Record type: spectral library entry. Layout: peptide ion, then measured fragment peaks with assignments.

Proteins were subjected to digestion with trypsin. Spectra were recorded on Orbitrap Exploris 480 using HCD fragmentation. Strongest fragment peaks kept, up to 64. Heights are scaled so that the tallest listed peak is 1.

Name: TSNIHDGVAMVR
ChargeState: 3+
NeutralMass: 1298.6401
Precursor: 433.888
mass_to_charge: [110.071, 115.087, 116.071, 120.081, 129.066, 129.102, 130.086, 136.076, 141.102, 143.081, 143.118, 147.113, 155.081, 156.077, 158.092, 161.092, 173.129, 175.119, 185.165, 186.124, 189.087, 197.129, 199.180, 200.139, 202.082, 214.155, 215.139, 223.155, 243.133, 249.099, 251.151, 253.093, 267.109, 274.188, 283.104, 327.158, 333.177, 357.174, 367.199, 375.234, 396.224, 405.228, 425.251, 442.724, 456.294, 472.326, 473.321, 476.265, 488.319, 490.259, 499.265, 504.259, 556.286, 575.334, 585.409, 599.803, 601.402, 604.355, 632.356, 669.404, 701.414, 713.341, 747.381, 884.440]
abundance: [1.00, 0.08, 0.21, 0.52, 0.08, 0.73, 0.22, 0.37, 0.07, 0.14, 0.11, 0.36, 0.14, 0.07, 0.09, 0.36, 0.08, 0.45, 0.22, 0.31, 0.12, 0.32, 0.08, 0.16, 0.29, 0.08, 0.12, 0.11, 0.11, 0.18, 0.11, 0.19, 0.10, 0.39, 0.07, 0.07, 0.09, 0.08, 0.09, 0.09, 0.08, 0.20, 0.07, 0.55, 0.11, 0.09, 0.07, 0.58, 0.17, 0.12, 0.10, 0.08, 0.08, 0.07, 0.11, 0.19, 0.22, 0.08, 0.63, 0.16, 0.16, 0.08, 0.75, 0.45]
annotation: ["imm(H)", null, null, null, null, null, null, null, null, null, null, null, null, null, "y1-NH3", "a2", null, "y1", null, null, "b2", null, null, null, "internal-SN", null, null, "internal-IH-CO", null, null, "internal-IH", "internal-HD", null, "y2", null, null, "y9^3", null, null, null, null, "y3", null, "y8^2", null, null, null, "y4", null, "y9-H2O^2", "y9^2", null, "y10^2", "y5", null, "y11^2", null, null, "y6", null, null, null, "y7", "y8"]
How sure: confident

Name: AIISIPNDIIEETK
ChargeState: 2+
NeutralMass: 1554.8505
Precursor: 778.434
mass_to_charge: [117.617, 117.729, 120.081, 129.102, 136.076, 142.110, 147.113, 157.133, 173.128, 183.113, 183.149, 185.128, 199.181, 201.123, 211.144, 212.103, 215.139, 227.176, 248.161, 253.191, 254.150, 272.160, 296.197, 298.213, 314.208, 324.192, 327.130, 339.239, 342.202, 343.161, 357.250, 359.193, 367.234, 377.203, 385.245, 412.219, 423.187, 440.214, 452.322, 470.334, 480.318, 488.235, 506.246, 525.304, 529.771, 551.247, 553.298, 569.255, 619.330, 622.320, 664.327, 682.340, 698.299, 732.413, 811.383, 847.440, 894.419, 912.428, 961.484, 1040.526, 1058.536, 1171.620, 1258.652, 1371.737]
abundance: [0.04, 0.02, 0.05, 0.04, 0.02, 0.01, 0.02, 0.38, 0.04, 0.03, 0.01, 0.49, 0.01, 0.10, 0.01, 0.03, 0.01, 0.02, 0.04, 0.05, 0.08, 0.04, 0.10, 0.12, 0.02, 0.01, 0.14, 0.03, 0.02, 0.01, 0.02, 0.02, 0.60, 0.02, 0.17, 0.06, 0.02, 0.18, 0.02, 0.02, 0.05, 0.03, 0.13, 0.03, 0.11, 0.02, 0.08, 0.02, 0.12, 0.01, 0.01, 0.08, 0.02, 0.06, 0.07, 0.04, 0.02, 0.04, 0.05, 0.06, 1.00, 0.06, 0.15, 0.04]
annotation: [null, null, null, "y1-H2O", null, null, "y1", "a2", "internal-IS-CO", "internal-IS-H2O", "internal-IP-CO", "b2", "internal-II-CO", "internal-IS", "internal-IP", "internal-PN", null, "internal-II", "y2", null, null, null, "internal-IIS-H2O", "b3", "internal-IIS", null, "internal-PND", null, "internal-DII", "internal-NDI", "a4", "y3-H2O", "b4-H2O", "y3", "b4", "internal-SIPN", null, "internal-IPND", null, null, "b5-H2O", "y4-H2O", "y4", null, "y9^2", null, "internal-PNDII", null, "y5", null, null, "internal-PNDIIE", null, "y6", null, "y7", null, null, "y8", "y9-H2O", "y9", "y10", "y11", "y12"]
How sure: confident

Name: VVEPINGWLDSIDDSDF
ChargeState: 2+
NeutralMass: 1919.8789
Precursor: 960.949
mass_to_charge: [120.081, 129.102, 130.065, 136.076, 159.092, 166.086, 171.149, 173.128, 175.071, 183.149, 185.056, 185.092, 187.144, 199.144, 201.123, 203.066, 211.144, 215.139, 229.119, 231.062, 235.108, 280.166, 281.114, 298.140, 300.083, 316.150, 318.093, 325.187, 328.187, 342.202, 344.145, 358.151, 368.146, 381.213, 382.210, 399.225, 415.110, 425.240, 431.177, 433.120, 471.234, 493.241, 528.195, 538.324, 540.293, 546.204, 568.289, 586.260, 615.226, 633.235, 681.374, 779.374, 796.398, 878.438, 895.469, 909.400, 938.398, 1008.548, 1037.471, 1166.510, 1251.603, 1279.594, 1445.664, 1659.801]
abundance: [0.63, 0.14, 0.09, 0.15, 0.20, 0.53, 0.49, 0.15, 0.11, 0.27, 0.17, 0.17, 0.23, 0.61, 0.31, 0.46, 0.16, 0.20, 0.38, 0.42, 0.12, 0.14, 0.41, 0.19, 0.26, 0.19, 0.26, 0.32, 0.22, 0.12, 0.10, 0.21, 0.10, 0.55, 0.14, 0.15, 0.27, 0.11, 0.18, 0.36, 0.09, 0.10, 0.09, 0.11, 0.21, 0.19, 0.18, 0.09, 0.09, 0.09, 0.16, 0.14, 0.31, 0.10, 0.21, 0.09, 0.14, 0.13, 0.15, 0.56, 0.10, 1.00, 0.10, 0.09]
annotation: ["imm(F)", null, null, null, "imm(W)", "y1", "a2", null, null, null, null, null, null, "b2", null, null, null, null, null, null, null, null, "y2", "internal-LDS-H2O", "internal-DDS-H2O", "internal-LDS", "internal-DDS", "internal-PIN", "b3", null, "internal-IDD", "internal-NGW", "y3", null, "internal-PING", null, null, "b4", "internal-DSID", "internal-DDSD", "internal-INGW", null, null, "b5", null, null, "internal-PINGW", null, null, null, "internal-PINGWL", null, null, "b8-NH3", "b8", null, null, "b9", null, null, null, null, null, null]
How sure: confident

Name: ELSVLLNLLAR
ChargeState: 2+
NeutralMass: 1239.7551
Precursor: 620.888
mass_to_charge: [110.071, 113.060, 115.087, 120.081, 129.102, 130.065, 130.086, 133.061, 136.076, 141.102, 143.118, 147.113, 159.092, 159.113, 169.098, 169.134, 171.113, 173.128, 175.119, 176.107, 183.113, 183.150, 185.129, 185.165, 187.108, 197.129, 199.181, 200.139, 201.123, 213.161, 215.139, 221.129, 226.083, 227.067, 227.176, 228.134, 229.119, 243.134, 244.094, 254.151, 260.198, 284.198, 294.146, 312.156, 332.208, 358.136, 359.241, 374.217, 386.218, 392.229, 397.280, 411.224, 446.239, 557.404, 586.363, 602.355, 656.472, 699.452, 769.557, 782.401, 812.536, 911.609, 996.687, 998.636]
abundance: [0.23, 0.20, 0.08, 1.00, 0.78, 0.13, 0.20, 0.24, 0.56, 0.10, 0.30, 0.33, 0.22, 0.13, 0.08, 0.10, 0.25, 0.20, 0.30, 0.12, 0.11, 0.10, 0.11, 0.19, 0.16, 0.21, 0.12, 0.17, 0.21, 0.08, 0.48, 0.14, 0.08, 0.11, 0.11, 0.17, 0.13, 0.23, 0.30, 0.10, 0.13, 0.09, 0.09, 0.18, 0.34, 0.17, 0.09, 0.08, 0.15, 0.16, 0.17, 0.09, 0.14, 0.09, 0.22, 0.31, 0.19, 0.46, 0.16, 0.16, 0.46, 0.11, 0.12, 0.39]
annotation: [null, null, null, null, null, null, null, null, null, null, null, null, null, null, null, null, null, null, "y1", null, null, null, null, null, null, null, null, null, null, null, "a2", null, null, null, null, null, null, "b2", null, null, null, null, null, "b3-H2O", null, null, "y3", null, null, null, null, "b4-H2O", null, null, "y5", null, null, "y6", null, null, "y7", "y8", null, "y9"]
How sure: confident